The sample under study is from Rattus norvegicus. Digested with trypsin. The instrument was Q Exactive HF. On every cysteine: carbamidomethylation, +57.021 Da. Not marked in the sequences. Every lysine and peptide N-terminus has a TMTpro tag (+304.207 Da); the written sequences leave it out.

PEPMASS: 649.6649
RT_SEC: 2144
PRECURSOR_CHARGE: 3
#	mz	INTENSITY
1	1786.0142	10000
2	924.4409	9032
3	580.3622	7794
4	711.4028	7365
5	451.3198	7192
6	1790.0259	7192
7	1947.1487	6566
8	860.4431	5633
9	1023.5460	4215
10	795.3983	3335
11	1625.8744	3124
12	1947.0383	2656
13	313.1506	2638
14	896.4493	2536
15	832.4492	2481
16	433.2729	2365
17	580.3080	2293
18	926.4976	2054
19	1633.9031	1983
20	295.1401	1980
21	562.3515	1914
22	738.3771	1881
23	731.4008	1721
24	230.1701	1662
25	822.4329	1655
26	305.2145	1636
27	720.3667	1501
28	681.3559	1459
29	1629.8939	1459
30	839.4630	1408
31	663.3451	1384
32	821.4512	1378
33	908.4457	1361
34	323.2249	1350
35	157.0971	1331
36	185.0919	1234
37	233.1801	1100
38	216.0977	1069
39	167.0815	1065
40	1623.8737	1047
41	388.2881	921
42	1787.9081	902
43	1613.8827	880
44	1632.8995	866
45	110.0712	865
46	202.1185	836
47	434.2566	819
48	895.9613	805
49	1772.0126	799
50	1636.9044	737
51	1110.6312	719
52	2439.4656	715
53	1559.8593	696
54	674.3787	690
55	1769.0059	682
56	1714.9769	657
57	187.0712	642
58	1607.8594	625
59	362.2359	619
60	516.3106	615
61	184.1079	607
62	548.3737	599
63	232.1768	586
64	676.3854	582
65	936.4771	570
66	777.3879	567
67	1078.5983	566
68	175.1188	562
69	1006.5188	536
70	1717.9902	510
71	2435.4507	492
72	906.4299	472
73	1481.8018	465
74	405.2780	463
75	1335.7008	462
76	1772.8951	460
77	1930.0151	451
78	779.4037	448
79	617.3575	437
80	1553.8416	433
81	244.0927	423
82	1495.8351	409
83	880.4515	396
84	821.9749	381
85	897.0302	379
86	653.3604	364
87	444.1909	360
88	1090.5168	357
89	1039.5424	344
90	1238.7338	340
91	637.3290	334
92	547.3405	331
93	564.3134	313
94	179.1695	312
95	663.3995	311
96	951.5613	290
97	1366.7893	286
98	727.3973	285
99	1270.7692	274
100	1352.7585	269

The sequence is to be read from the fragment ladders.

The 3+ precursor ion, m/z 649.6649, has neutral mass 1945.973 Da.

Reading from the C-terminal end, the y series starts at water plus a proton (19.018):
y1 451.3198: +432.3020 = K(+304.21)
y2 580.3622: +129.0424 = E
y3 711.4028: +131.0406 = M
y4 839.4630: +128.0602 = Q
y5 926.4976: +87.0346 = S
y6 1023.5460: +97.0484 = P
The whole peptide (MH+) lies 923.43 above the last y ion, matching an unresolved gap

The b series is read from the N-terminus and starts from a proton (1.007):
b1 362.2359: +361.2286 = G with the terminal +304.21
b2 433.2729: +71.0370 = A
b3 580.3080: +147.0351 = M(+15.99)
b4 681.3559: +101.0479 = T
b5 738.3771: +57.0212 = G
b6 795.3983: +57.0212 = G
b7 924.4409: +129.0426 = E

The peptide assignment is GAM[+15.9949]TGGEPSQMEK, for which the calculated mass is 1945.973 Da.

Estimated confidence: almost certain, 99%
Ions assigned:
- TGG internal, 216.0977
- GGE internal, 244.0927
- PSQ-H2O internal, 295.1401
- tag ion, 305.2145
- PSQ internal, 313.1506
- b1, 362.2359
- a2, 405.2780
- b2, 433.2729
- PSQM internal, 444.1909
- y1, 451.3198
- b3-CH4SO, 516.3106
- y2-H2O, 562.3515
- b3, 580.3080
- y2, 580.3622
- b4-CH4SO, 617.3575
- a4, 653.3604
- b4-H2O, 663.3451
- b5-CH4SO, 674.3787
- b4, 681.3559
- y3, 711.4028
- b5-H2O, 720.3667
- b6-CH4SO, 731.4008
- b5, 738.3771
- b6-H2O, 777.3879
- b6, 795.3983
- y4-H2O, 821.4512
- y4-NH3, 822.4329
- y4, 839.4630
- b7-CH4SO, 860.4431
- a7, 896.4493
- b7-H2O, 906.4299
- b7, 924.4409
- y5, 926.4976
- y6-NH3, 1006.5188
- y6, 1023.5460
- b9-H2O, 1090.5168